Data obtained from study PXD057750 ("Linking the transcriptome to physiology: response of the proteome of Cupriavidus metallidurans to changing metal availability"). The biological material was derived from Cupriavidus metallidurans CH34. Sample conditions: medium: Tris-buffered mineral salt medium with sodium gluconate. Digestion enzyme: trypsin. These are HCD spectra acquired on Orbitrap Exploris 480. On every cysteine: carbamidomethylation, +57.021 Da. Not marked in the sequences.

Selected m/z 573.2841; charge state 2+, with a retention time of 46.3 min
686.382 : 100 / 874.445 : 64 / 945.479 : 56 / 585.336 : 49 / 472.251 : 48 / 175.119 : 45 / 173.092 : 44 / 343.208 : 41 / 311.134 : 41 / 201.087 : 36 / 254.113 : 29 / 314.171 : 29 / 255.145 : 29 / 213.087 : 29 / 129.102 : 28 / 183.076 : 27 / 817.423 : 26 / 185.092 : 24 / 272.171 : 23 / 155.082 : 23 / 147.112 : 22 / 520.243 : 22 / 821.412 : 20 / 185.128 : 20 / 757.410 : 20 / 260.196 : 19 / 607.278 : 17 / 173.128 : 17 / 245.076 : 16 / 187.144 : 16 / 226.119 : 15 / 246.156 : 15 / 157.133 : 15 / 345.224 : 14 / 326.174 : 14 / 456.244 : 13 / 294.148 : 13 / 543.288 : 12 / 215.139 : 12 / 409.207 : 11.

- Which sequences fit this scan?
  EAAGMTLEAPR (prob. 99%)

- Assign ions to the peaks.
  [(173.092, "a(2)+"), (175.119, "y(1)+"), (183.076, "b(2)-H2O+"), (187.144, "TL-CO internal"), (201.087, "b(2)+"), (215.139, "TL internal"), (254.113, "b(3)-H2O+"), (255.145, "y(2)-NH3+"), (272.171, "y(2)+"), (311.134, "b(4)-H2O+"), (314.171, "LEA internal"), (343.208, "y(3)+"), (472.251, "y(4)+"), (585.336, "y(5)+"), (686.382, "y(6)+"), (817.423, "y(7)+"), (874.445, "y(8)+"), (945.479, "y(9)+")]

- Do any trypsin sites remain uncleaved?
  None present.